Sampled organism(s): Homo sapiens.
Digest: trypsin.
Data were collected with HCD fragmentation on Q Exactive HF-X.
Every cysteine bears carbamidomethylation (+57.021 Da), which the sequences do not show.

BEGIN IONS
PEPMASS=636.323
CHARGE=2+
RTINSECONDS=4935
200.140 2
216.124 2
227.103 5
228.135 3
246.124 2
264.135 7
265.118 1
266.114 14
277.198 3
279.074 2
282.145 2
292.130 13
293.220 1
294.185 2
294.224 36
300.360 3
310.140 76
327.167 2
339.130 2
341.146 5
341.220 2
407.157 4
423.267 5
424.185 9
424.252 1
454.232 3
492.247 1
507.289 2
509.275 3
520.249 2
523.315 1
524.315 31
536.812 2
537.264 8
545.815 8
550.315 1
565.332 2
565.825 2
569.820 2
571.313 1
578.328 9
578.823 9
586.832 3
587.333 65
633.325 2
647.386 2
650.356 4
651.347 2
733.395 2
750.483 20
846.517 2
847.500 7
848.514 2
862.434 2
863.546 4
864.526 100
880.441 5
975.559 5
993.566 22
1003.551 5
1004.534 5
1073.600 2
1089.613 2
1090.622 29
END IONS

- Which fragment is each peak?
  294.224 = y2, 423.267 = y3, 524.315 = y4, 750.483 = y6, 864.526 = y7, 993.566 = y8, 1090.622 = y9, 545.815 = y9²⁺, 279.074 = b2, 277.198 = y2-NH3, 507.289 = y4-NH3, 846.517 = y7-H2O, 847.500 = y7-NH3, 424.252 = y7-NH3²⁺, 975.559 = y8-H2O, 1073.600 = y9-NH3, 536.812 = y9-H2O²⁺, 310.140 = b3-H3PO4, 424.185 = b4-H3PO4, 537.264 = b5-H3PO4, 650.356 = b6-H3PO4, 880.441 = b8-H3PO4, 587.333 = p-H3PO4²⁺, 200.140 = internal NL-CO, 227.103 = internal PE, 228.135 = internal NL, 341.146 = internal PEN, 341.220 = internal NLI, 454.232 = internal PENL

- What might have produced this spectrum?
    T(+79.97)PENLITEIR(+6.02)	very strong

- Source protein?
  HAUS augmin-like complex subunit 6 (HAUS6, Q7Z4H7), residues 584 to 593.

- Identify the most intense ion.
  It is y7 at m/z 864.526: the last 7 residues (NLITEIR), charge 1+.

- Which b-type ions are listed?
  b2.

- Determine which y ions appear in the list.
  y2, y3, y4, y6, y7, y8 and y9.